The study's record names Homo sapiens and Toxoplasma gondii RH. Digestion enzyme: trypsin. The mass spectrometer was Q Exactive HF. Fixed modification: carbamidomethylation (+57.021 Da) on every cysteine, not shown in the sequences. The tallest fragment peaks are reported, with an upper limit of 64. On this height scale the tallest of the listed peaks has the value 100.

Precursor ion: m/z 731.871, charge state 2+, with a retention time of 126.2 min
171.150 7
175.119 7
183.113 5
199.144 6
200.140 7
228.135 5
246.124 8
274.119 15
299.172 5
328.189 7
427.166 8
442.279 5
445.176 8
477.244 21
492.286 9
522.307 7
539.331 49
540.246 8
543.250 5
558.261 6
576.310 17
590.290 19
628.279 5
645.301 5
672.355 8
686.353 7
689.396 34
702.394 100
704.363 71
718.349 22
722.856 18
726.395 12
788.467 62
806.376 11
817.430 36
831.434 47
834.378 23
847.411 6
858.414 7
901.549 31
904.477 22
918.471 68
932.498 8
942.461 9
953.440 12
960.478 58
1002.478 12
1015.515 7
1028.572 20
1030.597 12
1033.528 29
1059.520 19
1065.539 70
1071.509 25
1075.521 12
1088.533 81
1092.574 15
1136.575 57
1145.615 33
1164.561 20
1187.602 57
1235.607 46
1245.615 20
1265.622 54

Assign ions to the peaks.
y4 492.286; y6 704.363; y8 904.477; y9 1033.528; y10 1164.561; y11 1235.607; b2 228.135; b3 299.172; y5-NH3 590.290; y6-H2O 686.353; y9-H2O 1015.515; b6-H2O 628.279; b9-H2O 953.440; a2 200.140; p-H2O 2+ 722.856

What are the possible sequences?
QVAMESIPDMTIK (prob. 0.99)
Looks chimeric with: SWVQELQSVNDR, charge 2, m/z 730.86; its peaks: y1 175.119; b2 274.119; y6 718.349; y7 831.434; y8 960.478; y9 1088.533; y10 1187.602